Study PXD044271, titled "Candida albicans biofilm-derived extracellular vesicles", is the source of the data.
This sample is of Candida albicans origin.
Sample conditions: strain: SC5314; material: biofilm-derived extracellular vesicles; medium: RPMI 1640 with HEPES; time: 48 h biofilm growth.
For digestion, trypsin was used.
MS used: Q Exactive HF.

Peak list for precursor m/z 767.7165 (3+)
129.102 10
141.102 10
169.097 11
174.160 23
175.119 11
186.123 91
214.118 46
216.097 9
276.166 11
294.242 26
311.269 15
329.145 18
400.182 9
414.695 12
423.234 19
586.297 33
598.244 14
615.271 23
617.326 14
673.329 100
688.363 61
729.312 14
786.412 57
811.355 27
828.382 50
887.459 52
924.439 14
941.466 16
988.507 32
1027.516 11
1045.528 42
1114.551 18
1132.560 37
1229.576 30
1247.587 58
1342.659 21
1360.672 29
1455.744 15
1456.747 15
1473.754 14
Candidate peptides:
* NVDANTNVLLDSGTTISYFTR [99%]
Modified residues: none
Elemental formula: C99H157N27O36
Error: -0.3 ppm
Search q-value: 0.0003
Organism: Candida albicans
Observed mass: 2300.128 Da
Order not shown by the fragments: N1-V2, N5-T6
What each peak is:
129.102 10 ?
141.102 10 ?
169.097 11 ?
174.160 23 ?
175.119 11 y1
186.123 91 a2
214.118 46 b2
216.097 9 internal NT
276.166 11 y2
294.242 26 ?
311.269 15 ?
329.145 18 b3
400.182 9 b4
414.695 12 ?
423.234 19 y3
586.297 33 y4
598.244 14 b6-NH3
615.271 23 b6
617.326 14 ?
673.329 100 y5
688.363 61 ?
729.312 14 b7
786.412 57 y6
811.355 27 b8-NH3
828.382 50 b8
887.459 52 y7
924.439 14 b9-NH3
941.466 16 b9
988.507 32 y8
1027.516 11 y9-H2O
1045.528 42 y9
1114.551 18 y10-H2O
1132.560 37 y10
1229.576 30 y11-H2O
1247.587 58 y11
1342.659 21 y12-H2O
1360.672 29 y12
1455.744 15 y13-H2O
1456.747 15 y13-H2O M+1
1473.754 14 y13